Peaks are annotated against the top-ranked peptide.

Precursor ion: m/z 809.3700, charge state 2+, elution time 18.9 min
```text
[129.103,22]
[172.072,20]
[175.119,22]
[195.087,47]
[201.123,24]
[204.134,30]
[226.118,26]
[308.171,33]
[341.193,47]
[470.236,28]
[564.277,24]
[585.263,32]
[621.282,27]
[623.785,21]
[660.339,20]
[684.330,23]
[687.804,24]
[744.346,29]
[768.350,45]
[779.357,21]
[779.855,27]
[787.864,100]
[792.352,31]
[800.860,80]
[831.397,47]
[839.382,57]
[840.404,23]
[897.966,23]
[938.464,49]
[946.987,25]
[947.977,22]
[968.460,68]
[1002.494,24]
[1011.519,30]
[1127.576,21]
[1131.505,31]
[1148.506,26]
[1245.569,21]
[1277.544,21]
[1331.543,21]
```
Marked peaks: 204.134 y2 +GK | 341.193 y3 +H | 470.236 y4 +E | 585.263 y5 +D | 684.330 y6 +V | 831.397 y7 +F | 968.460 y8 +H | 1131.505 y9 +Y | 1245.569 y10 +N | 687.804 y11++ +E | 744.346 y12++ +L | 1148.506 b9 | 1277.544 b10 +E | 129.103 y1-H2O | 226.118 b2-H2O | 800.860 prec-NH3++ | 195.087 HG internal
Match: [+43.0058]-SLENYHFVDEHGK, 0.99
Molecular formula: C71H100N20O24
Intensity explained: 46%
Bonds covered: 11 of 12
Precursor neutral mass: 1616.725 Da
Residues whose order the peaks leave open: G12-K13

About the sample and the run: Species of origin: Homo sapiens. Recorded for this sample: run type: fraction series; strain: HEK293; material: cells; fraction: 09. Protease used: trypsin. These are HCD spectra.